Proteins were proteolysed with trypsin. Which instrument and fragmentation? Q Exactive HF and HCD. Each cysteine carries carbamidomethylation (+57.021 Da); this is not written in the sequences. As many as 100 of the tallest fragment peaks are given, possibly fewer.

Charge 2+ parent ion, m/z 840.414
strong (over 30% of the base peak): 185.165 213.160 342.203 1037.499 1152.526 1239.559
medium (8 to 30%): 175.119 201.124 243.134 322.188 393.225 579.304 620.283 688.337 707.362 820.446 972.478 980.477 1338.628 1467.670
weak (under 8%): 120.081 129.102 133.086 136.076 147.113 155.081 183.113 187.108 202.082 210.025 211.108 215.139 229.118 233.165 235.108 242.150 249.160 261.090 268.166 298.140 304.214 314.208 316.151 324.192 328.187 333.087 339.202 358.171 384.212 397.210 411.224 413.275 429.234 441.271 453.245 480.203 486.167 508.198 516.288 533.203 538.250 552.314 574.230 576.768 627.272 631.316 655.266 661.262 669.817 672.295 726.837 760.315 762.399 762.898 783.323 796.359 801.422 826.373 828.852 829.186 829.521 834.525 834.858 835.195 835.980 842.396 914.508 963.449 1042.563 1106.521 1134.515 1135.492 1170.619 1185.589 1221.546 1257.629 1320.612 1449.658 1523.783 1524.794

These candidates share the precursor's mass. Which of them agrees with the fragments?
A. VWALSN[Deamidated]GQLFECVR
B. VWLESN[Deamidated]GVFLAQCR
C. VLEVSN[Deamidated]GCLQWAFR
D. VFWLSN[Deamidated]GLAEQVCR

C, sequence VLEVSN[Deamidated]GCLQWAFR. Per candidate, the matched b and y ions number 1 for A, 3 for B, 18 for C and 2 for D.

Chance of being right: 99%
Explained peaks: 175.119 y1; 322.188 y2; 393.225 y3; 579.304 y4; 707.362 y5; 820.446 y6; 980.477 y7; 1037.499 y8; 1152.526 y9; 576.768 y9++; 1239.559 y10; 620.283 y10++; 1338.628 y11; 669.817 y11++; 1467.670 y12; 213.160 b2; 342.203 b3; 441.271 b4; 963.449 y7-NH3; 1135.492 y9-NH3; 1221.546 y10-H2O; 1320.612 y11-H2O; 1449.658 y12-H2O; 324.192 b3-H2O; 185.165 a2; 314.208 a3; 413.275 a4; 187.108 internal-VS; 201.124 internal-EV-CO; 211.108 internal-EV-H2O; 215.139 internal-LE-CO; 229.118 internal-EV; 242.150 internal-LQ; 243.134 internal-LE; 298.140 internal-EVS-H2O; 316.151 internal-EVS; 333.087 internal-N[Deamidated]GC; 429.234 internal-LEVS; 120.081 imm F